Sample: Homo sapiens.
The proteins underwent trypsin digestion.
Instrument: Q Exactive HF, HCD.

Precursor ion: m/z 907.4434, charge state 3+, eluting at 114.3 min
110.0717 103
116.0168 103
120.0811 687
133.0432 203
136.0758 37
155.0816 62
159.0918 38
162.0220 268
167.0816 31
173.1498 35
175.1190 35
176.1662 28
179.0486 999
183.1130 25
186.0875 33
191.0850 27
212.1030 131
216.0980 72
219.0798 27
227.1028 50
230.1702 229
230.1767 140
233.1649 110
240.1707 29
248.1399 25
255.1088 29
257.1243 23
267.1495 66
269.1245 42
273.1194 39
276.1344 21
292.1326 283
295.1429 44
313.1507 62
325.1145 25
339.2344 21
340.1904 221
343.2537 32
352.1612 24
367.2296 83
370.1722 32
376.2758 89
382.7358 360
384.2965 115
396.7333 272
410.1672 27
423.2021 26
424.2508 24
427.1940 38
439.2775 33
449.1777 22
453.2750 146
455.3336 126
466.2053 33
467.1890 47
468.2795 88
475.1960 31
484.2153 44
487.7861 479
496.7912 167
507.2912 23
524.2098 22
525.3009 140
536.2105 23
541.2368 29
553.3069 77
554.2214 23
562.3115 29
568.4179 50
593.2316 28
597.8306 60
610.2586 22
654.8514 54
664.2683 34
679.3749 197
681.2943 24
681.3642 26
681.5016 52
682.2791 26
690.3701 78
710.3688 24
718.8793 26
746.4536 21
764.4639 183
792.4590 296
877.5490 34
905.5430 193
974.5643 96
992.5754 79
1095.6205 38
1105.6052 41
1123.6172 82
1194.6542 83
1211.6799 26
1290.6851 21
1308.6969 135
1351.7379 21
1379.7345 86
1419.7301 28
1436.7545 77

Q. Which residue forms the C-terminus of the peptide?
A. The residue is cysteine (C).

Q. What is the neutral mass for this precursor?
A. Using (m/z − 1.00728) × 3, the mass is 2719.308 Da.

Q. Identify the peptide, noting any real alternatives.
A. (tmt)-HTGPGILSMANAGPNTNGSQFFIC(cam)
Reliability: 99%

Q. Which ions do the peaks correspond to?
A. Imm-H 110.0717; Imm-F 120.0811; Imm-C(cam) 133.0432; internal GP 155.0816; y1 179.0486; internal AN 186.0875; internal SM-CO 191.0850; internal PN 212.1030; internal NT 216.0980; internal SM 219.0798; cleaved tag 230.1702; internal QF-CO 248.1399; internal TNG-H2O 255.1088; internal ANA 257.1243; internal FF-CO 267.1495; internal GPN 269.1245; internal TNG 273.1194; internal QF 276.1344; y2 292.1326; internal FF 295.1429; internal PNT 313.1507; a1 339.2344; b5++ 340.1904; b1 367.2296; internal GPNT 370.1722; b6++ 396.7333; internal QFF 423.2021; internal PNTN 427.1940; b7++ 453.2750; b2 468.2795; internal PNTNG 484.2153; b8-H2O++ 487.7861; b8++ 496.7912; b3-H2O 507.2912; b3 525.3009; b9-H2O++ 553.3069; b9++ 562.3115; b10++ 597.8306; b11++ 654.8514; b5 679.3749; b12-H2O++ 681.3642; b12++ 690.3701; b13-NH3++ 710.3688; b13++ 718.8793; a6 764.4639; b6 792.4590; a7 877.5490; b7 905.5430; b8-H2O 974.5643; b8 992.5754; a9 1095.6205; b9-H2O 1105.6052; b9 1123.6172; b10 1194.6542; b11-H2O 1290.6851; b11 1308.6969; a12 1351.7379; b12 1379.7345; b13-NH3 1419.7301; b13 1436.7545

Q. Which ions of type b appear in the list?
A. b1, b2, b3, b5, b6, b7, b8, b9, b10, b11, b12 and b13.

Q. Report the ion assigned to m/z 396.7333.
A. m/z 396.7333 corresponds to b6++, i.e. the first 6 residues (HTGPGI), charge 2+.

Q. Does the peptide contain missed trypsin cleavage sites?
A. No.